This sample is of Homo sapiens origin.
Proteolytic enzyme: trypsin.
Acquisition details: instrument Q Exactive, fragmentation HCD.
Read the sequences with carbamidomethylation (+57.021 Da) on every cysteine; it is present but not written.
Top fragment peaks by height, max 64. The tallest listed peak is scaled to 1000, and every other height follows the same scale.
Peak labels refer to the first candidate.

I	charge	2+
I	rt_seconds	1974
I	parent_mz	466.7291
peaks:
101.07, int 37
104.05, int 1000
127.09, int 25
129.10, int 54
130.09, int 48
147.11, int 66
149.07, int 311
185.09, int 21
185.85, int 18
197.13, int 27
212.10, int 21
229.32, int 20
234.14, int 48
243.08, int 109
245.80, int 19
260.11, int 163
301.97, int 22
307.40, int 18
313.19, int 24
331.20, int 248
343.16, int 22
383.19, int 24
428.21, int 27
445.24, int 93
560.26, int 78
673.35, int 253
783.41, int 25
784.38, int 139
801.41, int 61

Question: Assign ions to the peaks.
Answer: 147.11 -> y1+, 234.14 -> y2+, 331.20 -> y3+, 445.24 -> y4+, 560.26 -> y5+, 673.35 -> y6+, 801.41 -> y7+, 260.11 -> b2+, 129.10 -> y1-H2O+, 130.09 -> y1-NH3+, 313.19 -> y3-H2O+, 428.21 -> y4-NH3+, 784.38 -> y7-NH3+, 243.08 -> b2-NH3+, 185.09 -> internal-PS, 212.10 -> internal-NP, 343.16 -> internal-LDN, 101.07 -> imm. Q, 104.05 -> imm. M

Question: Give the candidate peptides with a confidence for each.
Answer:
#1 MQLDNPSK, probability 0.99

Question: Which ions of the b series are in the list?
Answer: b2.

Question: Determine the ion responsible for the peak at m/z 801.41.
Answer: The signal at m/z 801.41 corresponds to y7+, namely the last 7 residues (QLDNPSK), charge 1+.

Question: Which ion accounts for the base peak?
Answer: Ion: imm. M. m/z: 104.05. Corresponds to the immonium ion of methionine.